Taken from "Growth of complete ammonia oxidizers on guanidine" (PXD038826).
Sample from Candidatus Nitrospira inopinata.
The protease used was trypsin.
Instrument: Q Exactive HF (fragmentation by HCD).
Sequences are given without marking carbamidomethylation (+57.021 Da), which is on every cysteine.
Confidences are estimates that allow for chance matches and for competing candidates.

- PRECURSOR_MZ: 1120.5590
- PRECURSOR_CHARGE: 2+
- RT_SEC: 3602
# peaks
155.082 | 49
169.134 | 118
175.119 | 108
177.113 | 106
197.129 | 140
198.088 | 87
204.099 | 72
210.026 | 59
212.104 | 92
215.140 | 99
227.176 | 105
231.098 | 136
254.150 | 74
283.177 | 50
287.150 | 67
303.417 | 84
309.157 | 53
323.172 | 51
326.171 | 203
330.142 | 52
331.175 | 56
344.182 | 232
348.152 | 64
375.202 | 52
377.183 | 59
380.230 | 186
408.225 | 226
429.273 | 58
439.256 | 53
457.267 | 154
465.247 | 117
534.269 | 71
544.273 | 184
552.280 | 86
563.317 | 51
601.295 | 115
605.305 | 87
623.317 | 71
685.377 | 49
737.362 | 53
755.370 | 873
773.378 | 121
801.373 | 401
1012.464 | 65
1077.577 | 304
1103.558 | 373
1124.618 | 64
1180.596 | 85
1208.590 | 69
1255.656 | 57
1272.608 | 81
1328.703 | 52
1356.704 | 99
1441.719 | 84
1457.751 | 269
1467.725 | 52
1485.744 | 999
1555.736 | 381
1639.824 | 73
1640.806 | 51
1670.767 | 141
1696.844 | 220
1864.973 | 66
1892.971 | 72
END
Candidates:
1) LTELLDPWRMTEPGGPVGSAGG: 0.99
Modified residues: none
Elemental formula: C98H154N26O32S
Calculated monoisotopic mass: 2239.0943 Da
Mass error: +4.1 ppm
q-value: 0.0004
Order taken from the database: L1-T2, P7-W8, P13-G14, P16-V17, G18-S19, A20-G22
Marked peaks: 155.082 PG internal; 197.129 b2-H2O; 204.099 y3; 212.104 PGG internal; 215.140 b2; 227.176 LL internal; 231.098 TE internal; 254.150 GPV internal; 309.157 PGGP internal; 326.171 b3-H2O; 330.142 y5-H2O; 344.182 b3; 348.152 y5; 408.225 PGGPV internal; 429.273 a4; 439.256 b4-H2O; 457.267 b4; 465.247 PGGPVG internal; 544.273 y7; 601.295 y8; 685.377 b6; 737.362 y10-H2O; 755.370 y10; 801.373 PWRMTE internal; 1124.618 b9; 1255.656 b10; 1272.608 y14; 1328.703 a11; 1356.704 b11; 1457.751 a12; 1467.725 b12-H2O; 1485.744 b12; 1555.736 y16; 1639.824 b14; 1670.767 y17; 1696.844 b15; 1864.973 a17; 1892.971 b17